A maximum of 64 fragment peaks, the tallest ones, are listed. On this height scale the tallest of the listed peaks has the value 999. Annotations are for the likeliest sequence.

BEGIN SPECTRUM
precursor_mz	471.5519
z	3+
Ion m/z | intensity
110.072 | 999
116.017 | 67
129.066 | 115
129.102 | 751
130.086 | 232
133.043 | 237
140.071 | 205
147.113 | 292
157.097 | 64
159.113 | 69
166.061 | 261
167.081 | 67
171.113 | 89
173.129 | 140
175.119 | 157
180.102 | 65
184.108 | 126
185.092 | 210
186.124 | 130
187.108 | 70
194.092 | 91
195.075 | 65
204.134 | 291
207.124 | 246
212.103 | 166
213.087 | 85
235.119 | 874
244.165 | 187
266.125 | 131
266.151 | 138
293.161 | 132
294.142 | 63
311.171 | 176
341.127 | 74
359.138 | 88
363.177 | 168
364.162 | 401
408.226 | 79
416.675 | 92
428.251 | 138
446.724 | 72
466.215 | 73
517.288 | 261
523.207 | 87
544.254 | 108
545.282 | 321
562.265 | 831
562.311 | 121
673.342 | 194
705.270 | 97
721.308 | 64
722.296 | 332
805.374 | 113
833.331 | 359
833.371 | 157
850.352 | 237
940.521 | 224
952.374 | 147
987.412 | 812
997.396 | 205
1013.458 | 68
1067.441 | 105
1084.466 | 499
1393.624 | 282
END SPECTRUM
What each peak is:
147.113 y1 +K
204.134 y2 +G
364.162 y3 +C(cam)
562.265 y5 +PT
722.296 y6 +C(cam)
850.352 y7 +Q
987.412 y8 +H
1084.466 y9 +P
129.102 y1-H2O
130.086 y1-NH3
186.124 y2-H2O
187.108 y2-NH3
544.254 y5-H2O
705.270 y6-NH3
833.331 y7-NH3
416.675 y7-H2O 2+
1067.441 y9-NH3
212.103 b2-H2O
213.087 b2-NH3
311.171 b3-H2O
408.226 b4-H2O
545.282 b5-H2O
673.342 b6-H2O
833.371 b7-H2O
207.124 int PH-CO
235.119 int PH
266.125 int HQ
341.127 int C(cam)PT-H2O
359.138 int C(cam)PT
363.177 int PHQ
523.207 int PHQC(cam)
721.308 int PHQC(cam)PT
110.072 H immonium
133.043 C(cam) immonium
Putative peptide: QTVPHQC(cam)PTC(cam)GK
Match probability: 99%
Other candidates: none
PTMs: carbamidomethylation on C7 and carbamidomethylation on C10
Error: +0.2 ppm
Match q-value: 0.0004
Precursor neutral mass: 1411.634 Da

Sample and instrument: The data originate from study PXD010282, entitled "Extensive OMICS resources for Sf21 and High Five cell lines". The study's record names Spodoptera frugiperda and Trichoplusia ni. The sample: strain: Sf21; material: cells; extract: tryptic peptides, high pH reversed-phase prefractionated; method: MaxQuant Andromeda peak list, HCD FTMS. Cleaved with trypsin. Where isotope peaks gave a fragment's charge, it was converted to its singly charged m/z.